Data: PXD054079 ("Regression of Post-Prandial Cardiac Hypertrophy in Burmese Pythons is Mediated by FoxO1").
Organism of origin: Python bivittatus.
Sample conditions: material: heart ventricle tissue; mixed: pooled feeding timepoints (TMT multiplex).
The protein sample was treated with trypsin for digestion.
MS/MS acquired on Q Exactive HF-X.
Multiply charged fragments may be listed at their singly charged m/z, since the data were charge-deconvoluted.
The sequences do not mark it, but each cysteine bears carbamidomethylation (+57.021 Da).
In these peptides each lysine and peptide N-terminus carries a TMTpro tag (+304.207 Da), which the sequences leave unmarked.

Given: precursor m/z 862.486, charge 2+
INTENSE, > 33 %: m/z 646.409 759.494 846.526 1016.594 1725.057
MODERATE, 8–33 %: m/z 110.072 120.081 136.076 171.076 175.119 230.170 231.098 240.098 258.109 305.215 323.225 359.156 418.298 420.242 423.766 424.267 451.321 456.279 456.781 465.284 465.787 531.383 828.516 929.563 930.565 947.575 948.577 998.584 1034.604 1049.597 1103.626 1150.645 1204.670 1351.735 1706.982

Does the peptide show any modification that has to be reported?
No, nothing to report.

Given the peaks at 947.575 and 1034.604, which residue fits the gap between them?
A difference of 87.029 is observed; it matches serine (S), residue mass 87.032.

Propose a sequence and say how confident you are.
LLDISTSSTEQIL - 0.99

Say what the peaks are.
- 646.41: b3
- 759.49: b4
- 1016.59: b7-H2O
- 846.53: b5
- 828.52: b5-H2O
- 418.30: b1
- 1034.60: b7
- 240.10: int(EQ-H2O)
- 531.38: b2
- 305.22: cleaved tag
- 258.11: int(EQ)
- 1103.63: b8-H2O
- 930.57: b6-H2O M+1
- 231.10: int(TE)
- 1351.74: b10
- 948.58: b6 M+1
- 929.56: b6-H2O
- 947.58: b6
- 359.16: int(TEQ)
- 1204.67: b9-H2O

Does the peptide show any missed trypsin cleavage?
It has none.

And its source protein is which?
Mitochondrial import inner membrane translocase subunit TIM44 (TIMM44, A0A9F5MYG1), residues 430 to 442.

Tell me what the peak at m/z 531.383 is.
The identity of the m/z 531.383 peak is b2: the first 2 residues (LL), charge 1+.